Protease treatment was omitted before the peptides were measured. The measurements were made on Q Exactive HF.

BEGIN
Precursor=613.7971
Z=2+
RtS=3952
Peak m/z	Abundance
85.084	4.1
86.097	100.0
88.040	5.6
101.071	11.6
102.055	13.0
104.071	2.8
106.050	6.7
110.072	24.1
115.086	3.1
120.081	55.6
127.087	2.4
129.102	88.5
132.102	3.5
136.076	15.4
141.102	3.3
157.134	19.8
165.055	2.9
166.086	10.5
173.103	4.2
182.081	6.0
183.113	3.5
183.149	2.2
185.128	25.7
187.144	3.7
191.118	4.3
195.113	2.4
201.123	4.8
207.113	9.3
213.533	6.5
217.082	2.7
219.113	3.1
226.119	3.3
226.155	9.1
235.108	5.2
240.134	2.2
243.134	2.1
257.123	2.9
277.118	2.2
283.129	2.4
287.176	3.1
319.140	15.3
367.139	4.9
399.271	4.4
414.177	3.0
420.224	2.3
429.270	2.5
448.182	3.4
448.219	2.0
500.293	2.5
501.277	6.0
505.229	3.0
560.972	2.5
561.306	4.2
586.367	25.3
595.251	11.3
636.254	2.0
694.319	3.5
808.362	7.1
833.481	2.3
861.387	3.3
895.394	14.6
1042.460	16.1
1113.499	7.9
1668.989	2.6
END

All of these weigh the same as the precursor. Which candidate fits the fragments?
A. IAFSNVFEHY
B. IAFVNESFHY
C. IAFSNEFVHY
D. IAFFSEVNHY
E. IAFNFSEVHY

Answer A: IAFSNVFEHY.

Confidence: secure, 99%
Assigned peaks:
86.097	immonium L/I
120.081	immonium F
185.128	b2
110.072	immonium H
157.134	a2
1042.460	y8
136.076	immonium Y
319.140	y2
895.394	y7
102.055	immonium E
595.251	y4
207.113	int(FS-CO)
1113.499	y9
808.362	y6
182.081	y1
235.108	int(FS)
191.118	int(AF-CO)
694.319	y5
448.182	y3
219.113	int(AF)
414.177	int(FEH)
277.118	int(FE)
448.219	int(FSNV)